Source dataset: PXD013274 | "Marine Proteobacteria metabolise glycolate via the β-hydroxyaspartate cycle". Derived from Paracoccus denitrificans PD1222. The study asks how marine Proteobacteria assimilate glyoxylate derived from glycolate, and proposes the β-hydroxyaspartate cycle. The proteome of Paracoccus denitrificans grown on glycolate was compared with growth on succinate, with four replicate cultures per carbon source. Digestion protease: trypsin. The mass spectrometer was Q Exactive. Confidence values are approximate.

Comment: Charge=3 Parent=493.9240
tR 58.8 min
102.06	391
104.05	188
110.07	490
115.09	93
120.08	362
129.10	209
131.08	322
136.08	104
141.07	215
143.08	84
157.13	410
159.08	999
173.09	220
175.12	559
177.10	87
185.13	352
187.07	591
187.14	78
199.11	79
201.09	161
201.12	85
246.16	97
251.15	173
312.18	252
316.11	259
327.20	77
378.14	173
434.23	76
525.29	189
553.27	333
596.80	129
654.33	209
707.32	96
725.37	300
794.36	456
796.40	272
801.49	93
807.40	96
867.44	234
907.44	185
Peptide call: DAELALAAAEAAHAR, probability 99%
Modified residues: none
Bond coverage: 9 of 14
Protein: Secretion protein HlyD family protein (Pden_5057, A1BC73)
Observed mass: 1478.750 Da
Order taken from the database: D1-A2, L4-L6, A11-H13
Fragment assignments: 102.06 = imm. E; 110.07 = imm. H; 115.09 = int. AA-CO; 143.08 = int. AA; 157.13 = int. LA-CO; 159.08 = a2; 173.09 = int. AE-CO; 175.12 = y1; 185.13 = int. LA; 187.07 = b2; 201.09 = int. AE; 246.16 = y2; 316.11 = b3; 327.20 = int. ALAA; 434.23 = y9 2+; 525.29 = y5; 654.33 = y6; 725.37 = y7; 796.40 = y8; 867.44 = y9